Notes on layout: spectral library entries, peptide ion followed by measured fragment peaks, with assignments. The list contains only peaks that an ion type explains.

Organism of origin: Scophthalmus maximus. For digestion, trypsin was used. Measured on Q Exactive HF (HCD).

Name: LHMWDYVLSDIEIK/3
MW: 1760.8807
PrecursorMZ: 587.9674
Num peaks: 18
110.072 204 imm(H)
129.102 332 y1-H2O
136.076 929 imm(Y)
147.113 242 y1
201.123 237 internal-LS
251.149 337 b2
260.195 298 y2
316.150 156 internal-LSD
389.239 188 y3
423.688 168 b6(2+)
445.194 331 internal-SDIE
502.325 244 y4
617.355 257 y5
683.300 540 b5
704.378 925 y6
817.462 999 y7
846.365 992 b6
945.440 336 b7
Match probability: 99%

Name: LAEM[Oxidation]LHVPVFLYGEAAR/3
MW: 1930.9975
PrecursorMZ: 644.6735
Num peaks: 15
110.071 422 imm(H)
120.081 999 imm(F)
136.075 807 imm(Y)
175.120 283 y1
185.130 120 b2
503.258 503 y5
666.321 786 y6
711.357 137 b6
779.399 361 y7
810.409 322 b7
908.453 154 y8-H2O
926.480 219 y8
1006.540 310 b9
1122.580 208 y10
1153.600 232 b10
Match probability: 99%

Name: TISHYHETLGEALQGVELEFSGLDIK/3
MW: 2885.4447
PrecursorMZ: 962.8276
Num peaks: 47
110.072 43 imm(H)
120.081 51 imm(F)
129.102 69 y1-H2O
136.076 68 imm(Y)
147.113 72 y1
187.144 123 a2
215.139 62 b2
258.110 51 internal-GEA
260.196 93 y2
375.224 74 y3
485.225 67 b8(2+)
541.765 66 b9(2+)
545.330 88 y5
570.277 104 b10(2+)
632.363 149 y6
634.799 538 b11(2+)
661.311 99 b12-H2O(2+)
670.317 999 b12(2+)
708.872 56 y13-H2O(2+)
709.378 60 y13-H2O(2+)+i
726.861 189 b13(2+)
739.354 54 b6
779.430 200 y7
790.888 192 b14(2+)
810.391 48 b15-H2O(2+)
810.894 54 b15-NH3(2+)
819.399 393 b15(2+)
868.397 81 b7
868.934 105 b16(2+)
908.473 244 y8
933.456 127 b17(2+)
951.429 44 b8-H2O
969.442 83 b8
1021.556 278 y9
1064.512 48 b9-H2O
1082.526 121 b9
1132.594 67 y10-H2O
1150.599 485 y10
1249.671 145 y11
1268.591 163 b11
1306.689 536 y12
1339.626 197 b12
1417.722 140 y13-NH3
1434.746 190 y13
1452.716 194 b13
1547.845 45 y14
1580.759 40 b14
Match probability: 99%

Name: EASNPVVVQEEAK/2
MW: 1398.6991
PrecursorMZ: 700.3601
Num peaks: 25
129.102 126 y1-H2O
147.112 137 y1
169.134 146 internal-PV-CO
173.092 134 a2
183.076 102 b2-H2O
184.072 58 internal-SN-H2O
197.128 83 internal-PV
201.088 117 b2
202.083 129 internal-SN
218.150 68 y2
270.108 104 b3-H2O
288.118 76 b3
296.195 62 internal-PVV
384.151 176 b4-H2O
402.164 73 b4
476.235 86 y4
482.187 71 b5-NH3
499.779 368 y9(2+)
604.298 206 y5
703.360 457 y6
802.428 529 y7
901.497 165 y8
998.553 999 y9
1112.594 74 y10
1199.621 102 y11
Match probability: 99%

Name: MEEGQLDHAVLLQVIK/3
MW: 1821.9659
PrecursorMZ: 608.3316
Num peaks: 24
110.071 461 imm(H)
129.102 280 y1-H2O
130.086 246 y1-NH3
147.113 359 y1
171.113 202 internal-AV
233.096 999 a2
242.186 138 y2-H2O
260.197 283 y2
261.090 613 b2
359.266 145 y3
600.416 104 y5
602.657 112 precursor-NH3(3+)
688.917 136 y12(2+)
717.427 532 y13(2+)
772.950 241 y14-H2O(2+)
773.443 350 y14-NH3(2+)
781.947 789 y14(2+)
812.567 175 y7
837.464 201 y15-H2O(2+)
837.964 262 y15-NH3(2+)
846.472 718 y15(2+)
883.599 234 y8
1020.660 157 y9
1135.673 113 y10
Match probability: 99%